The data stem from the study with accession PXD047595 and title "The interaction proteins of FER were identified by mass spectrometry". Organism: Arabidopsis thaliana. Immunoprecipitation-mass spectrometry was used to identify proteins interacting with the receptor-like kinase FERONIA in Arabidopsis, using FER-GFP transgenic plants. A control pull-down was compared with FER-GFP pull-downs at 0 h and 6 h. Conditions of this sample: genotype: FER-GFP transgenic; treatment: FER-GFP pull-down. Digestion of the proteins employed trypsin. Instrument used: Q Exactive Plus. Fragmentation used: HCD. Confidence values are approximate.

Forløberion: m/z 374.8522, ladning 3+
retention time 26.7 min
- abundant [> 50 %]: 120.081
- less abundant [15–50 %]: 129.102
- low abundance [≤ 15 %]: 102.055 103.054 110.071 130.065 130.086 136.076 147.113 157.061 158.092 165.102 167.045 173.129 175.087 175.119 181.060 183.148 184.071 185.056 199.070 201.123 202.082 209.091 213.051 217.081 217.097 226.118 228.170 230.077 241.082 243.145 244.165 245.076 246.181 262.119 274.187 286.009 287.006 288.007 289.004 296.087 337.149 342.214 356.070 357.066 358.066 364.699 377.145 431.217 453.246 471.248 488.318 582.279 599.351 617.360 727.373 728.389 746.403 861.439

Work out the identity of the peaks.
120.081: immonium F
129.102: y1-H2O
147.113: y1
130.086: y1-NH3
102.055: immonium E
246.181: y2
617.360: y5
243.145: int NK
217.081: int DE-CO
488.318: y4
230.077: int ND
342.214: int NKV
364.699: y6-H2O²⁺
245.076: int DE
202.082: int ND-CO
728.389: y6-H2O
746.403: y6
599.351: y5-H2O
262.119: b2
431.217: y7²⁺
228.170: y2-H2O
377.145: b3

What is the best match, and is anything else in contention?
FNDEENKVK (0.99)

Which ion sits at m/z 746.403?
m/z 746.403 is assigned as y6, that is, the last 6 residues (EENKVK), charge 1+.